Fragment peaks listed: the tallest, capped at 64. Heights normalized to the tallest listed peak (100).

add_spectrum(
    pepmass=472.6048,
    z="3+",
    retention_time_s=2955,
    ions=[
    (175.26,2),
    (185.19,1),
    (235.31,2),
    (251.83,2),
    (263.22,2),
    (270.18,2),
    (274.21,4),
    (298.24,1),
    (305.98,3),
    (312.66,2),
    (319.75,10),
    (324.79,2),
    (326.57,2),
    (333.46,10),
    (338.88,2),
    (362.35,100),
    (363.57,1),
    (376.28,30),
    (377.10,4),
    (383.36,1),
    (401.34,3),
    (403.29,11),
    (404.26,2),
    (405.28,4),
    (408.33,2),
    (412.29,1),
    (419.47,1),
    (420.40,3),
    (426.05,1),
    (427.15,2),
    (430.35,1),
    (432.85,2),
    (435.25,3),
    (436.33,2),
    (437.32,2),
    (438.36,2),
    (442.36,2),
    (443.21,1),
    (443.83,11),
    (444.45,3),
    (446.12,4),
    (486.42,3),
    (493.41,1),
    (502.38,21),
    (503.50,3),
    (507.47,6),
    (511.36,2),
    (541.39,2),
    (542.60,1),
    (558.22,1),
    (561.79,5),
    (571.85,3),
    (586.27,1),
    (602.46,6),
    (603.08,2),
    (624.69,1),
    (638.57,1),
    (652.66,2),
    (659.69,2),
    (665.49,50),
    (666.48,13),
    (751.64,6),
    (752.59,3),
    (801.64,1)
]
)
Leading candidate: VLRD[Carbamidomethyl]PIYVEVR
Confidence: 35%
Also possible: [Carbamidomethyl]-VLRDPIYVEVR (prob. 35%)
The fragments leave the site open.
Measured neutral mass: 1414.793 Da
Peak labels for the leading candidate: 274.21 [y2+] | 319.75 [b5++] | 333.46 [y5++] | 376.28 [b6++] | 403.29 [y3+] | 404.26 [y3+ isotope] | 502.38 [y4+] | 503.50 [y4+ isotope] | 507.47 [b8++] | 571.85 [b9++] | 602.46 [y9++] | 665.49 [y5+] | 666.48 [y5+ isotope] | 751.64 [b6+] | 752.59 [b6+ isotope]

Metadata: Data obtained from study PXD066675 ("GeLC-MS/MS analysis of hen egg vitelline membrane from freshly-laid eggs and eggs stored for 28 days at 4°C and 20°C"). organism=Gallus gallus. enzyme=trypsin. Measurements were performed with LTQ Orbitrap Velos as the instrument. Fragment tolerance: 0.5 m/z.